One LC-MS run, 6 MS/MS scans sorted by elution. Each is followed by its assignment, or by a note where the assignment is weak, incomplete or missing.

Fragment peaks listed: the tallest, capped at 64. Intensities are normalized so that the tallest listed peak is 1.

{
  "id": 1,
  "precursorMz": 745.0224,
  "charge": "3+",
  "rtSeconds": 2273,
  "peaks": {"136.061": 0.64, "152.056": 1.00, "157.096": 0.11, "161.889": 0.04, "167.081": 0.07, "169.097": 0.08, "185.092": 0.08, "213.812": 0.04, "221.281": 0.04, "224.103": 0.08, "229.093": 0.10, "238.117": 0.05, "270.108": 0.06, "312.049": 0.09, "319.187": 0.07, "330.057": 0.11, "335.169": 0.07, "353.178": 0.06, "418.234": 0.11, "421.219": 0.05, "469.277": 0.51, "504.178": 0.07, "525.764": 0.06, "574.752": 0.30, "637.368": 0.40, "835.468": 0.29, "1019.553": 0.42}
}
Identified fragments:
469.277  y4
637.368  y6 +PA
319.187  y6++
835.468  y8 +PT
418.234  y8++
1019.553  y10 +PS
270.108  b3-H2O
Best candidate: ESAAPASPAPS(+79.97)PAPSPTPAPPQK
Probability correct: 30%
Could also be: ESAAPAS(+79.97)PAPSPAPSPTPAPPQK 25%; ES(+79.97)AAPASPAPSPAPSPTPAPPQK 5%; something unlisted 40%
Same sequence; the site is what is uncertain.

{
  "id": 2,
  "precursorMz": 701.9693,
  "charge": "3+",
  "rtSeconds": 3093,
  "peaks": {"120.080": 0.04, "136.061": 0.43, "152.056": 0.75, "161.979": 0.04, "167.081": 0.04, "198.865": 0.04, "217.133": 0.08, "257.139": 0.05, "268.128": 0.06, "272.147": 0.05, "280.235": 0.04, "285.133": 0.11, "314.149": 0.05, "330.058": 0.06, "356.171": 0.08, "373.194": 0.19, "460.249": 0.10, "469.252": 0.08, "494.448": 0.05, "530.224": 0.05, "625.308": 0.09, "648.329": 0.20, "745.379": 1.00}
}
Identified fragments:
460.249  y4
648.329  y6 +ST
745.379  y7 +P
373.194  y7++
285.133  b2 +FH
356.171  b3 +A
469.252  b4 +L
272.147  y5-H2O++
625.308  b6-H3PO4
257.139  a2
120.080  imm. F
Best candidate: FHALSS(+79.97)PQS(+79.97)PFPSTPTSR
Probability correct: 70%
Could also be: FHALS(+79.97)SPQS(+79.97)PFPSTPTSR 15%
Same sequence; the site is what is uncertain.

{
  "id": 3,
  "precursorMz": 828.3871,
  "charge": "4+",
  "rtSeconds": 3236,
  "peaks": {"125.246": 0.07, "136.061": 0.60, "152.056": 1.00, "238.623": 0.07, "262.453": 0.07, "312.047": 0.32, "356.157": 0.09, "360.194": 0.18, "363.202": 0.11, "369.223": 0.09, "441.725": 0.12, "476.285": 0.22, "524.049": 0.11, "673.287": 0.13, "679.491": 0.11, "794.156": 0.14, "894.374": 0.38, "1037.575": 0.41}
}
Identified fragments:
894.374  y7
673.287  y11++
1037.575  b12
363.202  int(PPAP)
476.285  int(PPAPI)
Best candidate: AGPPAPAPPAPIPPPAPSQSS(+79.97)PPEQPQSM(+15.99)EMR
Probability correct: 35%
Could also be: AGPPAPAPPAPIPPPAPSQS(+79.97)SPPEQPQSM(+15.99)EMR 10%; AGPPAPAPPAPIPPPAPS(+79.97)QSSPPEQPQSM(+15.99)EMR 10%; AGPPAPAPPAPIPPPAPS(+79.97)QSSPPEQPQSMEM(+15.99)R 5%; something unlisted 40%
Same sequence; the site is what is uncertain.

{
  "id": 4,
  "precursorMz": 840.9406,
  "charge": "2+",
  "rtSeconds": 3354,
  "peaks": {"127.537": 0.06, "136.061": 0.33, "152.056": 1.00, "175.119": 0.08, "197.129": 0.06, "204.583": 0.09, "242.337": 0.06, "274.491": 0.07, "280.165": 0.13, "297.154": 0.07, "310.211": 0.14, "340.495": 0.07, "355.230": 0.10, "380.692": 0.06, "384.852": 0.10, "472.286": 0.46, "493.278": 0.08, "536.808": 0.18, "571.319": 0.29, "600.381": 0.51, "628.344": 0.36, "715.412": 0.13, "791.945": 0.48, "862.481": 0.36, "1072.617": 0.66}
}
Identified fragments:
175.119  y1 +R
472.286  y4 +PLS
600.381  y5 +K
715.412  y6 +D
862.481  y7 +F
1072.617  y9 +PI
536.808  y9++
571.319  y10-H3PO4++
628.344  y11-H3PO4++
197.129  b2-H2O
310.211  b3-H2O
Best candidate: LTLNS(+79.97)PIFDKPLSR
Probability correct: 99%
Could also be: n/a
Calculated mass: 1679.8648 Da

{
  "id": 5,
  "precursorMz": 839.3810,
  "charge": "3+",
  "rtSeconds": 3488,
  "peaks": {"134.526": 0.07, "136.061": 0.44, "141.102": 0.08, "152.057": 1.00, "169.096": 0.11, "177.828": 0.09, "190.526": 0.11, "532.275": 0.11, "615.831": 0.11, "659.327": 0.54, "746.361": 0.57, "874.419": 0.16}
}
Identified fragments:
659.327  y5
746.361  y6 +S
874.419  y7 +Q
532.275  b5
141.102  int(PA-CO)
169.096  int(PA)
Best candidate: LSPAYSLGSLTGAS(+79.97)PC(+57.02)QSPC(+57.02)VQR
Probability correct: 40%
Could also be: LSPAYSLGS(+79.97)LTGASPC(+57.02)QSPC(+57.02)VQR 5%; LS(+79.97)PAYSLGSLTGASPC(+57.02)QSPC(+57.02)VQR 5%; something unlisted 50%
Same sequence; the site is what is uncertain.

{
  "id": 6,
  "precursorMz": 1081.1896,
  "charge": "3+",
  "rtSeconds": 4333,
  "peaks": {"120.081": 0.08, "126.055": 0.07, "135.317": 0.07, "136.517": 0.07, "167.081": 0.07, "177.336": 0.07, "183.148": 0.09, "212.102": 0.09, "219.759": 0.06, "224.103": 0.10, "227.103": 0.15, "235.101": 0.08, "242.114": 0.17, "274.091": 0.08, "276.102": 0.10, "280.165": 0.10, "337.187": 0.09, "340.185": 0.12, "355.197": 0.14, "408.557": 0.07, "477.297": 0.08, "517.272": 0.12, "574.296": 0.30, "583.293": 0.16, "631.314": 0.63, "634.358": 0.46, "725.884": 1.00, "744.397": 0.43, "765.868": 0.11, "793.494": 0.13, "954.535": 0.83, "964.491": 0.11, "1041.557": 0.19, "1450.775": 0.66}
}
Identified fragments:
517.272  y5
574.296  y6 +G
631.314  y7 +G
744.397  y8 +L
954.535  y10 +PI
1041.557  y11 +S
1450.775  y15
725.884  y15++
242.114  b3-H3PO4
355.197  b4-H3PO4
212.102  int(PN)
227.103  int(PE)
340.185  int(PEL)
120.081  imm. F
Best candidate: ATS(+79.97)LPSIPNPFPELC(+57.02)SPPSQSPILGGPSSAR
Probability correct: 35%
Could also be: ATSLPS(+79.97)IPNPFPELC(+57.02)SPPSQSPILGGPSSAR 25%; ATSLPSIPNPFPELC(+57.02)S(+79.97)PPSQSPILGGPSSAR 20%; AT(+79.97)SLPSIPNPFPELC(+57.02)SPPSQSPILGGPSSAR 15%
Same sequence; the site is what is uncertain.

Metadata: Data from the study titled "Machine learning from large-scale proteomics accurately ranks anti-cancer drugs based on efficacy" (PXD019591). Derived from Homo sapiens. The digesting enzyme was trypsin. Acquisition was done on Q Exactive Plus.